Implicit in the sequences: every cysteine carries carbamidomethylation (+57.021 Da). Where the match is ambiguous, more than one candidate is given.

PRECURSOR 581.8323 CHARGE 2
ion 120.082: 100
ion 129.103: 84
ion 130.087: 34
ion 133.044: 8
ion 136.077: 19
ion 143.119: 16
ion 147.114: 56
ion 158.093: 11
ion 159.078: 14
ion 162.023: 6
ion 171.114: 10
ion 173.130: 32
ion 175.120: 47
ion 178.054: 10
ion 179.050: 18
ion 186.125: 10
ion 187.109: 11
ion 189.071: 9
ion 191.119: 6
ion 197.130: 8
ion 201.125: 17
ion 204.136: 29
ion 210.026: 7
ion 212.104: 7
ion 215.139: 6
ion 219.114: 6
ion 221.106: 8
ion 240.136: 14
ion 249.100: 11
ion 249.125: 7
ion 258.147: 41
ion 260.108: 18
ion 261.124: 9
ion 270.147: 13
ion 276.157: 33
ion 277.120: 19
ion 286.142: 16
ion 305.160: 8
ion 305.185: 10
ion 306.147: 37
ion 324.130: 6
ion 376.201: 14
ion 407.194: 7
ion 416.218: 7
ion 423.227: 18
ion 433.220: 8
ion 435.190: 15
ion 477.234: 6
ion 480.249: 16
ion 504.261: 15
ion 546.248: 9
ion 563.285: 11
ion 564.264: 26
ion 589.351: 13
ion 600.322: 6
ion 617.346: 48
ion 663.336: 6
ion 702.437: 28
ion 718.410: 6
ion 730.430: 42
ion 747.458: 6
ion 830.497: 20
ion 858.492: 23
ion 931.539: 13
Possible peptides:
  RFEALLQTGK [99%]
Modified residues: none; Chemical formula: C52H87N15O15; Theoretical neutral mass: 1161.6506 Da; Intensity explained: 46%; Backbone bonds with an ion: 7 of 9; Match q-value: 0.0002; Organism: Homo sapiens
Ions assigned:
120.082,imm. F
129.103,y1-H2O
130.087,y1-NH3
147.114,y1
186.125,y2-H2O
187.109,y2-NH3
204.136,y2
305.185,y3
416.218,y4-NH3
433.220,b3
504.261,b4
589.351,a5
600.322,b5-NH3
617.346,b5
702.437,a6
730.430,b6
830.497,a7
858.492,b7

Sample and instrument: The material is from Homo sapiens. Proximity-labelling proteomics to find proteins interacting with the Kv1.3 potassium channel in Jurkat T cells. TurboID was fused to the N or C terminus of Kv1.3, or to a C-terminal fusion lacking the PDZ-binding motif, and stably expressed. Biotinylated proteins (streptavidin pull-down) and whole-cell proteomes were compared with untransduced control cells (n=3 per group). Recorded for this sample: strain: Jurkat clone E6-1; material: cells; medium: RPMI-1640 with 10% FBS. The proteins had been digested by trypsin. Note that the instrument was Q Exactive. Where isotope peaks gave a fragment's charge, it was converted to its singly charged m/z.